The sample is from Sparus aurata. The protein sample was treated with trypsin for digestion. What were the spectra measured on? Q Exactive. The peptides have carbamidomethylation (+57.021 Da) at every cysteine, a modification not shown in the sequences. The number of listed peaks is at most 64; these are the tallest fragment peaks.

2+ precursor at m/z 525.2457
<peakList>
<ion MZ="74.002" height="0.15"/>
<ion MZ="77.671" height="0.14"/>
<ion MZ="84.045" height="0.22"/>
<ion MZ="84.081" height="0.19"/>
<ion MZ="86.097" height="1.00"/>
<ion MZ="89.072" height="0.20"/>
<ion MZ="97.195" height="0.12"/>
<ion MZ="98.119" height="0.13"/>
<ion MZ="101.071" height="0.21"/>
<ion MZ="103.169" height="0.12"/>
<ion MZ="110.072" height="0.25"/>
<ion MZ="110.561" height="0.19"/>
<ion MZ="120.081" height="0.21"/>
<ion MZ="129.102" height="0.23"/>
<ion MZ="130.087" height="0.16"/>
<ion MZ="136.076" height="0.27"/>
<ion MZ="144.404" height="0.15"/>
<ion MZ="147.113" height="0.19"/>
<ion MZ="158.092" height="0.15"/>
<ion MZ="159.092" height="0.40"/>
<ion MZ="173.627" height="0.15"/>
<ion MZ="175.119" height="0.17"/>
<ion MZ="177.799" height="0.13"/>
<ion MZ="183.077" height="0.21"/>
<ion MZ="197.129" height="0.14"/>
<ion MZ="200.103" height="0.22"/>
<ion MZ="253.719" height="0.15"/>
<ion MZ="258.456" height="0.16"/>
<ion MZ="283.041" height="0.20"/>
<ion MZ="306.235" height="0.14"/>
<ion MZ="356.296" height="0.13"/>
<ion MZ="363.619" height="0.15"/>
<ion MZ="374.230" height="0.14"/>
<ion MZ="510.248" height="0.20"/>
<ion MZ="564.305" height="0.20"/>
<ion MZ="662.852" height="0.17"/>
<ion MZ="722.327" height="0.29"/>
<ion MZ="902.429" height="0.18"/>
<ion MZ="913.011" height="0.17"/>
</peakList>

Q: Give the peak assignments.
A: 175.12 (y1 +R); 510.25 (y4 +GMF); 722.33 (y6 +PD); 200.10 (b2 +AQ); 158.09 (y1-17); 183.08 (b2-17); 84.05 (immonium Q-17); 101.07 (immonium Q); 120.08 (immonium F)

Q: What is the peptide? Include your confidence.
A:
- AQQPDGMFR, probability 0.98

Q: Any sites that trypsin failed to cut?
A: None were missed.

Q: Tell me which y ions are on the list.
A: y1, y4 and y6.

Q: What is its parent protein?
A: Complement C3-like (LOC115582874, A0A671YQN5), residues 1109 to 1117; the same sequence is also encoded elsewhere (other genes: 1).